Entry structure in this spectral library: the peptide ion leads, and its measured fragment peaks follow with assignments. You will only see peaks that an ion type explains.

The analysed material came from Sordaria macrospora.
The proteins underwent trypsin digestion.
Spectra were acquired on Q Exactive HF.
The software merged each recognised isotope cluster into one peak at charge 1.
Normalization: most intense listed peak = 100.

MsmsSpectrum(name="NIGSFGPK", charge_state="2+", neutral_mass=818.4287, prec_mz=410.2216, data=[(70.066,23,"immonium P"),(84.082,7,"immonium K-NH3"),(86.097,100,"immonium L/I"),(87.056,9,"a1"),(120.081,22,"immonium F"),(129.103,16,"y1-H2O"),(130.086,2,"y1-NH3"),(143.118,20,"int. IG-CO"),(147.113,7,"y1"),(155.082,5,"int. GP"),(171.114,6,"int. IG"),(200.140,79,"a2"),(226.156,5,"y2-H2O"),(228.135,5,"b2"),(244.166,18,"y2"),(301.188,17,"y3"),(448.255,6,"y4"),(535.289,2,"y5"),(574.298,2,"y6-H2O"),(592.310,81,"y6"),(705.393,5,"y7")])
Posterior probability: 0.99

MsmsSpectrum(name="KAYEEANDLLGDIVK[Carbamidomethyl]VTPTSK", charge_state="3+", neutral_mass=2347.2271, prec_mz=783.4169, data=[(171.113,10,"int. LG"),(186.088,12,"int. AN"),(200.139,10,"b2"),(201.124,15,"int. VT"),(229.119,9,"int. DL"),(234.146,18,"y2"),(286.140,18,"int. LGD"),(300.156,11,"int. TPT"),(343.162,12,"int. NDL"),(432.246,63,"y4"),(461.202,15,"b8 2+"),(492.245,9,"b4"),(515.311,11,"y9 2+"),(533.294,46,"y5"),(621.289,17,"b5"),(632.362,43,"y6"),(657.890,12,"y12 2+"),(692.323,16,"b6"),(777.414,13,"precursor-H2O 3+"),(777.738,10,"precursor-NH3 3+"),(806.372,14,"b7"),(817.484,58,"y7"),(916.550,50,"y8"),(921.394,84,"b8"),(1017.444,19,"b9-NH3"),(1029.644,10,"y9"),(1034.481,75,"b9"),(1147.555,37,"b10"),(1201.682,100,"y11"),(1314.781,15,"y12"),(1319.607,16,"b12"),(1432.689,12,"b13"),(1531.776,10,"b14"),(1986.020,12,"y18")])
Posterior probability: 0.90